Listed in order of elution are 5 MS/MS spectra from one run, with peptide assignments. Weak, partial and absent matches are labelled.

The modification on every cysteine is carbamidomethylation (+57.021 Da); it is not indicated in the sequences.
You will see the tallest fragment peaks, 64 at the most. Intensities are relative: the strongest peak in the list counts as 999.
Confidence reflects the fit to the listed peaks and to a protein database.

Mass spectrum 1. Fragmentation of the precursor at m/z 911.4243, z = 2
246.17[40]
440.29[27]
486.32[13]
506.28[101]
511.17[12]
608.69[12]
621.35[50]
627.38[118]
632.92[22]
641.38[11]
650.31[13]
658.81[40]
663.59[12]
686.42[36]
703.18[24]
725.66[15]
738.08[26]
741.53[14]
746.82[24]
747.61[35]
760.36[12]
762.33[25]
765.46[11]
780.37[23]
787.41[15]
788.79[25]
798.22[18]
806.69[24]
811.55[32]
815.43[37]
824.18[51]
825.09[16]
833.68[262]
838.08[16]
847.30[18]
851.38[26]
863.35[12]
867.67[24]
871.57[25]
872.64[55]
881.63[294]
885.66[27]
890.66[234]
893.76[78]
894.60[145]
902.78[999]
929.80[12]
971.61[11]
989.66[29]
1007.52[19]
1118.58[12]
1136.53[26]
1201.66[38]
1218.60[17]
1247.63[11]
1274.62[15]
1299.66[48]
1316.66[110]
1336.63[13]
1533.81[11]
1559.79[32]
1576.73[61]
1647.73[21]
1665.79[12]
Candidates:
1. SIERAEERTEDMEAR 99%
Modifications: none | Calculated mass: 1820.8323 Da
Interpreted peaks:
246.17[40] "y2"
440.29[27] "unassigned"
486.32[13] "b4"
506.28[101] "y4"
511.17[12] "unassigned"
608.69[12] "unassigned"
621.35[50] "y5"
627.38[118] "unassigned"
632.92[22] "unassigned"
641.38[11] "unassigned"
650.31[13] "unassigned"
658.81[40] "b11++"
663.59[12] "unassigned"
686.42[36] "b6"
703.18[24] "unassigned"
725.66[15] "unassigned"
738.08[26] "y12-H2O++"
741.53[14] "unassigned"
746.82[24] "y12++"
747.61[35] "unassigned"
760.36[12] "unassigned"
762.33[25] "unassigned"
765.46[11] "unassigned"
780.37[23] "unassigned"
787.41[15] "unassigned"
788.79[25] "unassigned"
798.22[18] "unassigned"
806.69[24] "unassigned"
811.55[32] "y13++"
815.43[37] "b7"
824.18[51] "unassigned"
825.09[16] "unassigned"
833.68[262] "unassigned"
838.08[16] "unassigned"
847.30[18] "unassigned"
851.38[26] "y7"
863.35[12] "unassigned"
867.67[24] "unassigned"
871.57[25] "unassigned"
872.64[55] "unassigned"
881.63[294] "unassigned"
885.66[27] "unassigned"
890.66[234] "unassigned"
893.76[78] "unassigned"
894.60[145] "unassigned"
902.78[999] "precursor-H2O++"
929.80[12] "unassigned"
971.61[11] "unassigned"
989.66[29] "unassigned"
1007.52[19] "unassigned"
1118.58[12] "y9-H2O"
1136.53[26] "y9"
1201.66[38] "b10"
1218.60[17] "unassigned"
1247.63[11] "unassigned"
1274.62[15] "unassigned"
1299.66[48] "b11-NH3"
1316.66[110] "b11"
1336.63[13] "unassigned"
1533.81[11] "unassigned"
1559.79[32] "b13-NH3"
1576.73[61] "b13"
1647.73[21] "b14"
1665.79[12] "unassigned"

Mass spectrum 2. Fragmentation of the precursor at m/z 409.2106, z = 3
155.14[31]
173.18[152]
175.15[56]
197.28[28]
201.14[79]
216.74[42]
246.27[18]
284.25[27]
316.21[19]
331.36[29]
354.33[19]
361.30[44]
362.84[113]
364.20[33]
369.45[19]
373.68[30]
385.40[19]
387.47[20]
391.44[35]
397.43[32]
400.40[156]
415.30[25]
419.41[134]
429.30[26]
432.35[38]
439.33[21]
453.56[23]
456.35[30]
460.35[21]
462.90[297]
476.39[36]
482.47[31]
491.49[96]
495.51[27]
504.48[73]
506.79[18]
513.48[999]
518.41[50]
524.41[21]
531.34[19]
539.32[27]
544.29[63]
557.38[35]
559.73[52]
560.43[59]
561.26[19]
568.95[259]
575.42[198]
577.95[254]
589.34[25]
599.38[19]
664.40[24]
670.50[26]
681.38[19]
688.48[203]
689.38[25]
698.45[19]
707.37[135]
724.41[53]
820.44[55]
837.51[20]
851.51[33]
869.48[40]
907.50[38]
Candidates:
1. AETSLYETRR 99%
Modifications: none | Calculated mass: 1224.6099 Da
Interpreted peaks:
155.14[31] "unassigned"
173.18[152] "a2"
175.15[56] "y1"
197.28[28] "unassigned"
201.14[79] "b2"
216.74[42] "unassigned"
246.27[18] "unassigned"
284.25[27] "b3-H2O"
316.21[19] "unassigned"
331.36[29] "y2"
354.33[19] "unassigned"
361.30[44] "unassigned"
362.84[113] "y5++"
364.20[33] "unassigned"
369.45[19] "unassigned"
373.68[30] "unassigned"
385.40[19] "unassigned"
387.47[20] "unassigned"
391.44[35] "unassigned"
397.43[32] "unassigned"
400.40[156] "unassigned"
415.30[25] "y3-NH3"
419.41[134] "y6++"
429.30[26] "unassigned"
432.35[38] "y3"
439.33[21] "unassigned"
453.56[23] "unassigned"
456.35[30] "unassigned"
460.35[21] "unassigned"
462.90[297] "y7++"
476.39[36] "unassigned"
482.47[31] "unassigned"
491.49[96] "unassigned"
495.51[27] "unassigned"
504.48[73] "unassigned"
506.79[18] "unassigned"
513.48[999] "y8++"
518.41[50] "unassigned"
524.41[21] "unassigned"
531.34[19] "unassigned"
539.32[27] "unassigned"
544.29[63] "unassigned"
557.38[35] "unassigned"
559.73[52] "unassigned"
560.43[59] "unassigned"
561.26[19] "unassigned"
568.95[259] "y9-H2O++"
575.42[198] "unassigned"
577.95[254] "y9++"
589.34[25] "unassigned"
599.38[19] "unassigned"
664.40[24] "unassigned"
670.50[26] "unassigned"
681.38[19] "unassigned"
688.48[203] "unassigned"
689.38[25] "unassigned"
698.45[19] "unassigned"
707.37[135] "y5-NH3"
724.41[53] "y5"
820.44[55] "unassigned"
837.51[20] "y6"
851.51[33] "unassigned"
869.48[40] "unassigned"
907.50[38] "unassigned"

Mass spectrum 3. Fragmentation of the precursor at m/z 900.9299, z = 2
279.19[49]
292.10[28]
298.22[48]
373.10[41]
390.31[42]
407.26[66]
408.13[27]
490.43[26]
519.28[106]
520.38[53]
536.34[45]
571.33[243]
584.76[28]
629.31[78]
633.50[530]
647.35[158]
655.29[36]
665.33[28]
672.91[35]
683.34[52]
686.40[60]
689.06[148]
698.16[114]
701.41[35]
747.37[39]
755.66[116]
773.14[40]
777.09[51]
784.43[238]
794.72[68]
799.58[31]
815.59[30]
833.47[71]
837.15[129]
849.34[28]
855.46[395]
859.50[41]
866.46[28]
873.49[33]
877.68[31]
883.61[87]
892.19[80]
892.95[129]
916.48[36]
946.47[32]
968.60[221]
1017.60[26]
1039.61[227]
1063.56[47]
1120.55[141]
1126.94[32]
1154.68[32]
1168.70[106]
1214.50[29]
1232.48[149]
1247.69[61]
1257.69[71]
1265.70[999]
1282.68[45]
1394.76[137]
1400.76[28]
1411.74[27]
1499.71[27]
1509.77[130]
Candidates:
1. GAYDEPEAIAHKEQSR 99%
Modifications: none | Calculated mass: 1799.8438 Da
Interpreted peaks:
279.19[49] "unassigned"
292.10[28] "b3"
298.22[48] "unassigned"
373.10[41] "unassigned"
390.31[42] "y3"
407.26[66] "b4"
408.13[27] "unassigned"
490.43[26] "unassigned"
519.28[106] "y4"
520.38[53] "unassigned"
536.34[45] "b5"
571.33[243] "unassigned"
584.76[28] "y10++"
629.31[78] "y5-H2O"
633.50[530] "y11++"
647.35[158] "y5"
655.29[36] "unassigned"
665.33[28] "unassigned"
672.91[35] "unassigned"
683.34[52] "unassigned"
686.40[60] "unassigned"
689.06[148] "y12-H2O++"
698.16[114] "y12++"
701.41[35] "unassigned"
747.37[39] "unassigned"
755.66[116] "y13++"
773.14[40] "unassigned"
777.09[51] "unassigned"
784.43[238] "y6"
794.72[68] "unassigned"
799.58[31] "unassigned"
815.59[30] "unassigned"
833.47[71] "b8"
837.15[129] "y14++"
849.34[28] "unassigned"
855.46[395] "y7"
859.50[41] "unassigned"
866.46[28] "unassigned"
873.49[33] "unassigned"
877.68[31] "unassigned"
883.61[87] "unassigned"
892.19[80] "precursor-H2O++"
892.95[129] "unassigned"
916.48[36] "unassigned"
946.47[32] "b9"
968.60[221] "y8"
1017.60[26] "b10"
1039.61[227] "y9"
1063.56[47] "unassigned"
1120.55[141] "unassigned"
1126.94[32] "unassigned"
1154.68[32] "b11"
1168.70[106] "y10"
1214.50[29] "unassigned"
1232.48[149] "unassigned"
1247.69[61] "y11-H2O"
1257.69[71] "unassigned"
1265.70[999] "y11"
1282.68[45] "b12"
1394.76[137] "y12"
1400.76[28] "unassigned"
1411.74[27] "b13"
1499.71[27] "unassigned"
1509.77[130] "y13"

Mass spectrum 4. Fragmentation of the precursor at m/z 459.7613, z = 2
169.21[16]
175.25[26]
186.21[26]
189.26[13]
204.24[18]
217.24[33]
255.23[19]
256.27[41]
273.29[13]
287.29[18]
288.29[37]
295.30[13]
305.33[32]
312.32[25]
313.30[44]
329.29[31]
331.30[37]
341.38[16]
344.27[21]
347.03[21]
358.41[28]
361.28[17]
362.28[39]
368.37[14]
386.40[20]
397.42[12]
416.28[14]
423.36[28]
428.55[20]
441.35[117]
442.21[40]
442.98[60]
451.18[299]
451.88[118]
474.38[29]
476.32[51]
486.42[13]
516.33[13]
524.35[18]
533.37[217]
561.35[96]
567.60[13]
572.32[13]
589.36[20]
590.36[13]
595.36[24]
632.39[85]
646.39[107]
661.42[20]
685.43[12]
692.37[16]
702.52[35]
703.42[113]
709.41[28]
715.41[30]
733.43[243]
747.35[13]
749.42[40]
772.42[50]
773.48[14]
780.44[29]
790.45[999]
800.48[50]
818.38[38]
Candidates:
1. KGSLGFGPR 99%
Modifications: none | Calculated mass: 917.5083 Da
Interpreted peaks:
169.21[16] "unassigned"
175.25[26] "y1"
186.21[26] "b2"
189.26[13] "unassigned"
204.24[18] "unassigned"
217.24[33] "unassigned"
255.23[19] "unassigned"
256.27[41] "b3-NH3"
273.29[13] "unassigned"
287.29[18] "unassigned"
288.29[37] "unassigned"
295.30[13] "unassigned"
305.33[32] "unassigned"
312.32[25] "unassigned"
313.30[44] "unassigned"
329.29[31] "y3"
331.30[37] "unassigned"
341.38[16] "unassigned"
344.27[21] "unassigned"
347.03[21] "unassigned"
358.41[28] "unassigned"
361.28[17] "unassigned"
362.28[39] "unassigned"
368.37[14] "unassigned"
386.40[20] "b4"
397.42[12] "unassigned"
416.28[14] "unassigned"
423.36[28] "unassigned"
428.55[20] "unassigned"
441.35[117] "unassigned"
442.21[40] "unassigned"
442.98[60] "unassigned"
451.18[299] "unassigned"
451.88[118] "unassigned"
474.38[29] "unassigned"
476.32[51] "y4"
486.42[13] "unassigned"
516.33[13] "unassigned"
524.35[18] "unassigned"
533.37[217] "y5"
561.35[96] "unassigned"
567.60[13] "unassigned"
572.32[13] "unassigned"
589.36[20] "unassigned"
590.36[13] "unassigned"
595.36[24] "unassigned"
632.39[85] "unassigned"
646.39[107] "y6"
661.42[20] "unassigned"
685.43[12] "unassigned"
692.37[16] "unassigned"
702.52[35] "unassigned"
703.42[113] "unassigned"
709.41[28] "unassigned"
715.41[30] "y7-H2O"
733.43[243] "y7"
747.35[13] "unassigned"
749.42[40] "unassigned"
772.42[50] "y8-H2O"
773.48[14] "unassigned"
780.44[29] "unassigned"
790.45[999] "y8"
800.48[50] "unassigned"
818.38[38] "unassigned"

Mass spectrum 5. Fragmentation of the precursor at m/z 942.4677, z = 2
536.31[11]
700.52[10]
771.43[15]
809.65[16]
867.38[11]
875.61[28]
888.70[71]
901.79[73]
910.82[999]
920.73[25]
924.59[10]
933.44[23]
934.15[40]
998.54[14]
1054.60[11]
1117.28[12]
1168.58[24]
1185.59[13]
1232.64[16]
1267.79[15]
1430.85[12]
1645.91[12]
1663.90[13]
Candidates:
1. TTGLYVNSM[Oxidation]LAGEEARR 60%
Interpreted peaks:
536.31[11] "b5"
700.52[10] "unassigned"
771.43[15] "unassigned"
809.65[16] "unassigned"
867.38[11] "unassigned"
875.61[28] "unassigned"
888.70[71] "unassigned"
901.79[73] "unassigned"
910.82[999] "unassigned"
920.73[25] "unassigned"
924.59[10] "unassigned"
933.44[23] "precursor-H2O++"
934.15[40] "unassigned"
998.54[14] "unassigned"
1054.60[11] "unassigned"
1117.28[12] "unassigned"
1168.58[24] "unassigned"
1185.59[13] "unassigned"
1232.64[16] "unassigned"
1267.79[15] "unassigned"
1430.85[12] "unassigned"
1645.91[12] "unassigned"
1663.90[13] "unassigned"

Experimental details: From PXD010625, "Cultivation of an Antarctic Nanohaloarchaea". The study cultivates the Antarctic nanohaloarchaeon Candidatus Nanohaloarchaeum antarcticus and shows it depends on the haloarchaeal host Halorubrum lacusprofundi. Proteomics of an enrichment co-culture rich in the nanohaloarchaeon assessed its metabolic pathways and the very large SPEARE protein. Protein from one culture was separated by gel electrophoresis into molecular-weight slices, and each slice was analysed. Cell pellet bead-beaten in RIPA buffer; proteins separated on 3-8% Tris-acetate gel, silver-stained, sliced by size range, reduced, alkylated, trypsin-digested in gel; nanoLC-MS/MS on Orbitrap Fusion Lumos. The digest was prepared with trypsin. The measurements were made on Orbitrap Fusion Lumos. The fragment scans are low resolution (about ±0.5 m/z).